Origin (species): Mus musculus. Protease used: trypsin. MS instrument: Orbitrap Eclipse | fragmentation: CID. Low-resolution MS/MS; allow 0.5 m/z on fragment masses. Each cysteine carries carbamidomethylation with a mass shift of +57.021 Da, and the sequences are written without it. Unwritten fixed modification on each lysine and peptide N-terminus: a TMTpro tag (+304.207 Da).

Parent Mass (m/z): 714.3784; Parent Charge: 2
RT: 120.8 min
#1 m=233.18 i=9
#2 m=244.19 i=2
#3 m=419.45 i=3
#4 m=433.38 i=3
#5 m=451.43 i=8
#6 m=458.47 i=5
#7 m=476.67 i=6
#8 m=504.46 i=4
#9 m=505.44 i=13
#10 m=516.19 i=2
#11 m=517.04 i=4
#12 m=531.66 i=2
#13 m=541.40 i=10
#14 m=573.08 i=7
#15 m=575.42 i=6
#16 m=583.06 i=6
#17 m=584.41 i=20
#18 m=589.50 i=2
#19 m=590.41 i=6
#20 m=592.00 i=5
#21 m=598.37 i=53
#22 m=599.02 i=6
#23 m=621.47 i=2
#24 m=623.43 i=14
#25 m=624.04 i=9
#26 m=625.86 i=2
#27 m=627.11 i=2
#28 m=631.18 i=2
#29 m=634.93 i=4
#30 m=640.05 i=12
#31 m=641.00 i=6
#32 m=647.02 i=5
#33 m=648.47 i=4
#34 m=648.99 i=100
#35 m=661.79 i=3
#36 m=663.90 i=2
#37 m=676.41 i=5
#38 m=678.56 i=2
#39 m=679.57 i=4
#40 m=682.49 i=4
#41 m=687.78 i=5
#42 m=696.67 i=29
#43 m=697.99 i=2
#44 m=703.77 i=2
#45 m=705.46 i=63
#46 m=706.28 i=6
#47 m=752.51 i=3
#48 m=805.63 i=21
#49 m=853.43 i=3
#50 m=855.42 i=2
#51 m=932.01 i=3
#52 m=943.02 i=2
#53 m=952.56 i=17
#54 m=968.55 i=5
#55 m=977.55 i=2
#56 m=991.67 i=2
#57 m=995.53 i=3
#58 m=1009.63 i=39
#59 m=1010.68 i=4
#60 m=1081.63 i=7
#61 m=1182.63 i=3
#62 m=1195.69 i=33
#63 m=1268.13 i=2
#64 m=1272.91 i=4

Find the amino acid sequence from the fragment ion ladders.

Precursor record: m/z 714.3784 | charge 2+ | neutral mass 1426.742 Da.

y series, read from the C-terminus, beginning at water plus a proton (19.018):
y2 233.18: +214.16 = maybe D + V, or L/I + T; order not shown
y3 419.45: +186.27 = W
y5 623.43: +203.98 = maybe F + G, or G + M(+15.99); order not shown
y6 752.51: +129.08 = E
y7 853.43: +100.92 = T
y9 995.53: +142.10 = a mass that would fit A + A
Step from the last y ion to MH+: 432.22 = Q with the terminal +304.21

b series, reading in from the N-terminus, initial value a proton (1.007):
b1 433.38: +432.37 = Q with the terminal +304.21
b2 504.46: +71.08 = A
b3 575.42: +70.96 = A
b4 676.41: +100.99 = T
b5 805.63: +129.22 = E
b6 952.56: +146.93 = F
b7 1009.63: +57.07 = G
b8 1195.69: +186.06 = W
Subtracting water and the last b ion from MH+: 214.05 = maybe D + V, or L/I + T; order not shown

That gives QAATEFGW<gap 214.16>; these steps do not settle the rest.

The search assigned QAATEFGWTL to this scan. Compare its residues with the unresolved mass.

TL weighs 214.132, for the gap of 214.16.
Total: 1426.742 Da calculated, 1426.742 Da from the precursor.

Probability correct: 0.99
Interpreted peaks: y2+ 233.18, y3+ 419.45, b1+ 433.38, b2+ 504.46, b3+ 575.42, y5+ 623.43, a4+ 648.47, b4+ 676.41, prec-H2O++ 705.46, y6+ 752.51, b5+ 805.63, y7+ 853.43, b6+ 952.56, y9-H2O+ 977.55, b7-H2O+ 991.67, y9+ 995.53, b7+ 1009.63, b7+ 13C 1010.68, b8+ 1195.69